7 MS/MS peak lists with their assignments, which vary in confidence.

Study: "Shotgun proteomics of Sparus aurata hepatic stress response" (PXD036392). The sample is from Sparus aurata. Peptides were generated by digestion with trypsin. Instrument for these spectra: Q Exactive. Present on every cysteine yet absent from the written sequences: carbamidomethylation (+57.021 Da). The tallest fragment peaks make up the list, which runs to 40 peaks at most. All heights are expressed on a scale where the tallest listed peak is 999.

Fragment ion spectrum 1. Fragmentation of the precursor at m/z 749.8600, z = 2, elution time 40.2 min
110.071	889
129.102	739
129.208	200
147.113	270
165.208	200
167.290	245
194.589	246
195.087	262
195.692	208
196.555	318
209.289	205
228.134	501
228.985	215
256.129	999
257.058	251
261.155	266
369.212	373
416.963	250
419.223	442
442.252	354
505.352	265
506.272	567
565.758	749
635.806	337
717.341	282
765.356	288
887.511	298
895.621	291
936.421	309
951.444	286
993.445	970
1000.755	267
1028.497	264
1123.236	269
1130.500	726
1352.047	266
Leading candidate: (fo)-NIIHGSDSVESANK
Confidence in the match: fairly high, 85%
Also possible: something else [very low, 15%]
Ion assignments: 110.071 [Imm-H], 129.102 [y1-18], 147.113 [y1], 195.087 [internal HG], 228.134 [a2], 256.129 [b2], 261.155 [y2], 369.212 [b3], 419.223 [y4], 506.272 [b4], 565.758 [y11^2+], 717.341 [y7-17], 765.356 [b7], 936.421 [y9], 951.444 [b9], 993.445 [y10], 1130.500 [y11]

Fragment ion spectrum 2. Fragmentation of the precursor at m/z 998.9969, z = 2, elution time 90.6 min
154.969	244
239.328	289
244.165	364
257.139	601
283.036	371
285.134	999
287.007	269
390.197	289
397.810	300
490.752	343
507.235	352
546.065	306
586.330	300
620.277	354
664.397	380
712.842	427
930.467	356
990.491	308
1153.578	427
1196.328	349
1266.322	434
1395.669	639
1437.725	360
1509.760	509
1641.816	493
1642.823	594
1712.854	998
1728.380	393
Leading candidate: no confident match

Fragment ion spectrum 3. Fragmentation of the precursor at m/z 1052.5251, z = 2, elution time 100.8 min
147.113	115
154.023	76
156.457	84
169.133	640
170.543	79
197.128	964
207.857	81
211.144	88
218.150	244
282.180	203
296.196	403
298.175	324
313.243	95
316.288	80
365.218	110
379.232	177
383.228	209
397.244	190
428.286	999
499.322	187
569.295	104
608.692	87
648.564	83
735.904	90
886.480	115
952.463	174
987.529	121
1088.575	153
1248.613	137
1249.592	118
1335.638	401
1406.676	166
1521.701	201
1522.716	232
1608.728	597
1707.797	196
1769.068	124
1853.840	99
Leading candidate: SLPVVSN(deam)ASCTTNCLAPLAK
Confidence in the match: high, 99%
Ion assignments: 147.113 [y1], 169.133 [internal PV-28], 197.128 [internal PV], 211.144 [internal LP], 218.150 [y2], 282.180 [internal LAP], 296.196 [internal PVV], 298.175 [b3], 379.232 [b4-18], 383.228 [internal PVVS], 397.244 [b4], 428.286 [y4], 499.322 [y5], 569.295 [internal PVVSN(deam)A], 886.480 [y8], 952.463 [y18^2+], 987.529 [y9], 1088.575 [y10], 1248.613 [y11], 1335.638 [y12], 1406.676 [y13], 1521.701 [y14], 1522.716 [y14 iso1], 1608.728 [y15], 1707.797 [y16]

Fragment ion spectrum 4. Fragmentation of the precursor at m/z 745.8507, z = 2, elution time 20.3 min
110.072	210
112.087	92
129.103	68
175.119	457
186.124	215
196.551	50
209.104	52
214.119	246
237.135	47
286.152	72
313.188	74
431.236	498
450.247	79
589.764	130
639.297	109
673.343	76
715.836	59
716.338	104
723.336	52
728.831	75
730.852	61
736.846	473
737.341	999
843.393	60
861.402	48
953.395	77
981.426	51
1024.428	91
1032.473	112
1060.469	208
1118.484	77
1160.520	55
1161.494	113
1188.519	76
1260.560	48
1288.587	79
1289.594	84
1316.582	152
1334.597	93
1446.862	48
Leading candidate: NVVHASDSVEGAQR with a sodium ion in place of a proton (+21.982 Da); the site is not settled
Confidence in the match: fairly high, 90%
Ion assignments: 110.072 [Imm-H], 112.087 [Imm-R-17], 175.119 [y1], 186.124 [a2], 209.104 [internal HA], 214.119 [b2], 237.135 [internal VH], 286.152 [y2-17], 313.188 [b3], 431.236 [y4], 450.247 [b4], 589.764 [y11^2+], 639.297 [y12^2+], 736.846 [precursor-18^2+], 737.341 [precursor-17^2+], 953.395 [y9-17], 1024.428 [y10-17], 1032.473 [a10], 1060.469 [b10], 1161.494 [y11-17], 1188.519 [b12], 1260.560 [y12-17], 1288.587 [a13], 1289.594 [a13 iso1], 1316.582 [b13]

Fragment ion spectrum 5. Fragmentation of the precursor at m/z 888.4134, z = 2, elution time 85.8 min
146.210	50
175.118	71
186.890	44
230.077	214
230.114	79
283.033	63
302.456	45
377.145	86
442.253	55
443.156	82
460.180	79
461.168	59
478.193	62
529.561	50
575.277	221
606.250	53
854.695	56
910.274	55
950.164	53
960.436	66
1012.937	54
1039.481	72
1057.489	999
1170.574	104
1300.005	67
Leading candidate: DNFTQIPNGVN(deam)GVEDR
Confidence in the match: medium, 70%
Also possible: DNFTQIPN(deam)GVNGVEDR [very low, 30%]
Too few site-determining ions to place the modification firmly.
Ion assignments, assuming the first: 175.118 [y1], 230.077 [b2], 230.114 [internal TQ], 377.145 [b3], 460.180 [b4-18], 461.168 [b4-17], 478.193 [b4], 575.277 [y5], 606.250 [b5], 960.436 [y9], 1039.481 [y10-18], 1057.489 [y10], 1170.574 [y11]

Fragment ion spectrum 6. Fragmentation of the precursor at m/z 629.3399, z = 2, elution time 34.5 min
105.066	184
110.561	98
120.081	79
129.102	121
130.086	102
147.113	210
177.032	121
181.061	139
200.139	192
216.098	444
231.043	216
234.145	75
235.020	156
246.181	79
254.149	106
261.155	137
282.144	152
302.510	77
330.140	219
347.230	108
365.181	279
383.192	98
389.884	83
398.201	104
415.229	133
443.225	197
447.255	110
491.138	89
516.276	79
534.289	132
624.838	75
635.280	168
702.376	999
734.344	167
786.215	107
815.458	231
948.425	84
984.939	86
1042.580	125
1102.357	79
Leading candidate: SQNIIPASTGAAK
Confidence in the match: fairly high, 90%
Ion assignments: 129.102 [y1-18], 130.086 [y1-17], 147.113 [y1], 200.139 [y2-18], 216.098 [b2], 330.140 [b3], 415.229 [a4], 443.225 [b4], 447.255 [y5], 516.276 [y6-18], 534.289 [y6], 702.376 [y8], 815.458 [y9], 1042.580 [y11]

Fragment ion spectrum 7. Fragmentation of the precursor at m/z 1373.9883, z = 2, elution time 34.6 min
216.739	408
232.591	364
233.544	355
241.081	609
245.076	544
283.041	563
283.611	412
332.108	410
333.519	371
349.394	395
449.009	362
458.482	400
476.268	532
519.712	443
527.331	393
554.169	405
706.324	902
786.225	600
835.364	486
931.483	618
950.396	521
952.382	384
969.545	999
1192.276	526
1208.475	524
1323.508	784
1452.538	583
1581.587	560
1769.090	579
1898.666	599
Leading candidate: EETDDEESDDEEDEEDEDDTEVK at M+1
Confidence in the match: fairly high, 90%
Ion assignments: 241.081 [b2-18], 332.108 [internal TDD], 476.268 [y4], 706.324 [y6], 835.364 [y7], 950.396 [y8], 1208.475 [y10], 1323.508 [y11], 1452.538 [y12], 1581.587 [y13], 1898.666 [y16]